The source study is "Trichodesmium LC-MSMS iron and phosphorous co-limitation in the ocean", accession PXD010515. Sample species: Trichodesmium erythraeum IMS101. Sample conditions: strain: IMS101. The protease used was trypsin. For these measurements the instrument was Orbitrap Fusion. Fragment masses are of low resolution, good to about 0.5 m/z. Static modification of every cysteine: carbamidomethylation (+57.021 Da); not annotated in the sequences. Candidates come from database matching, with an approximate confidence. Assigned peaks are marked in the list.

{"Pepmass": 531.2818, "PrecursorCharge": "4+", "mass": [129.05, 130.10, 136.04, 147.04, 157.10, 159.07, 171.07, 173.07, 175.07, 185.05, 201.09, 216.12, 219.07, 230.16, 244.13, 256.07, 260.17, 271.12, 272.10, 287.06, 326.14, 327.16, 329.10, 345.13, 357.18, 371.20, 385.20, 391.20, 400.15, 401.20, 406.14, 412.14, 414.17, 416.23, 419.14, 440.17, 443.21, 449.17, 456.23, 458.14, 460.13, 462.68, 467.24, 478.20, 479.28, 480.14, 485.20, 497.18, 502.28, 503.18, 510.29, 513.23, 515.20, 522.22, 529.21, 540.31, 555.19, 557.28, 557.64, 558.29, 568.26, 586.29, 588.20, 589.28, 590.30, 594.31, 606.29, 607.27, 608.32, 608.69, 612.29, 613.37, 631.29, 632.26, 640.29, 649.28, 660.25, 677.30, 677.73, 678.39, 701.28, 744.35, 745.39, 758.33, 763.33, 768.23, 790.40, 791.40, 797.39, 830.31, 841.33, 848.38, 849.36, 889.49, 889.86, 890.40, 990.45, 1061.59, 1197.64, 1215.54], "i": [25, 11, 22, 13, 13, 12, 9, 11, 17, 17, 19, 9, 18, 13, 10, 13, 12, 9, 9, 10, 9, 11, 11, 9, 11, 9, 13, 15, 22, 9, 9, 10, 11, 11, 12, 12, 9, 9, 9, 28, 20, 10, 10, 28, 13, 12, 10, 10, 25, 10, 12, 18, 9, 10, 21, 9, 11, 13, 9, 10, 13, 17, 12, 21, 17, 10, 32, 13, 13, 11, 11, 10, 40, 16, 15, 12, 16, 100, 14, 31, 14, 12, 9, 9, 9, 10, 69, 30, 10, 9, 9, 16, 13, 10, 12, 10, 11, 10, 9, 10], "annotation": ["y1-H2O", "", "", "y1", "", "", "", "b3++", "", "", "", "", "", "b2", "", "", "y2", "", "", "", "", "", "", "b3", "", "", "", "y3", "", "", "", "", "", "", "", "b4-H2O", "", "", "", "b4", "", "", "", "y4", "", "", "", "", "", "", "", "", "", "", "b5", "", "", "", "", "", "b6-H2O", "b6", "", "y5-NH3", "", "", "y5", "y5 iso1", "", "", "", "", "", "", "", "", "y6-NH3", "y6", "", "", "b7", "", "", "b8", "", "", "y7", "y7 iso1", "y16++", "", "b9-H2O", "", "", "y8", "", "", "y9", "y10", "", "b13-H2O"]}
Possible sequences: {"TKDIAGDGTTTATVLAQSMIK": 0.99}
Modifications: none; Calculated monoisotopic mass: 2121.0987 Da; Bonds covered: 17 of 20; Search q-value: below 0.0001; Source protein: Chaperonin GroEL 1 (groEL1, Q119S1); Residues: 80-100; Taxon: Trichodesmium erythraeum; Observed mass: 2121.098 Da; Residues the ladder does not order: T1-K2